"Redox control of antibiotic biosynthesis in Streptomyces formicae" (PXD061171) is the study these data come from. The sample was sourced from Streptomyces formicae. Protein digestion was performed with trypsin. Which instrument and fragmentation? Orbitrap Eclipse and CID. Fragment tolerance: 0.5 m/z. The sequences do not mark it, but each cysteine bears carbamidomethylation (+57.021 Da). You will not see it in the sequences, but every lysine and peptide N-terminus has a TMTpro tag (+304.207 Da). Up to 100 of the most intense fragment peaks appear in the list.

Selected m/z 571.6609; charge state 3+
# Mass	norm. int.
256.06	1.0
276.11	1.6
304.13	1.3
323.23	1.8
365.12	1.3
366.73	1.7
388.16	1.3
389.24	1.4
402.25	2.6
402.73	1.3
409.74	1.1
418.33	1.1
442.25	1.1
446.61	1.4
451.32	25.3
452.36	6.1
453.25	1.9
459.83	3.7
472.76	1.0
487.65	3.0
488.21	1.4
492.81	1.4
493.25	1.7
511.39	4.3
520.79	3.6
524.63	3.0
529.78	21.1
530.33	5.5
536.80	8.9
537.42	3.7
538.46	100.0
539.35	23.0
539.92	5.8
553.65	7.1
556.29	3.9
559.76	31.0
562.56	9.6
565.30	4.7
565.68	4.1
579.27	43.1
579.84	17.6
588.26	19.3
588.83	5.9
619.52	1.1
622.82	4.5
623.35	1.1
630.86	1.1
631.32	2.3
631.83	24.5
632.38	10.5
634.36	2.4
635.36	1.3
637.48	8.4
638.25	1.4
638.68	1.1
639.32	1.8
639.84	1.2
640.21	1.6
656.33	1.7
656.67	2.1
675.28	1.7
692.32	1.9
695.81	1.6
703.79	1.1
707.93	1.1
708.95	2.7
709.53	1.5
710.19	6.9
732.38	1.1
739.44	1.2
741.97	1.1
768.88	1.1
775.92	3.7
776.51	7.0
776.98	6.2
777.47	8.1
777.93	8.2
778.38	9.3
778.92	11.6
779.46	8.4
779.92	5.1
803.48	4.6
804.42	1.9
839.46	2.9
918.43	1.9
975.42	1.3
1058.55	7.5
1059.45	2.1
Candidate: IEQGADGTVSK
Match probability: 99%
Lower-ranked matches: n/a
Formula: C61[13C]14H127N15[15N]4O25 | Protein match: Cytochrome (KY5_6931, A0A291QJP6) | Residues: 439-449 | Species: Streptomyces formicae | Precursor neutral mass: 1711.961 Da | Stretches of unproven order: I1-A5, G7-T8
Assigned peaks:
| m/z | ion |
|---|---|
| 402.25 | b5++ |
| 451.32 | y1 |
| 452.36 | y1 M+1 |
| 459.83 | b6++ |
| 529.78 | b8-H2O++ |
| 538.46 | y2 |
| 539.35 | y2 M+1 |
| 579.27 | b9-H2O++ |
| 588.26 | b9++ |
| 631.83 | b10++ |
| 637.48 | y3 |
| 777.47 | y5-H2O |
| 803.48 | b5 |
| 804.42 | b5 M+1 |
| 1058.55 | b8-H2O |
| 1059.45 | b8-H2O M+1 |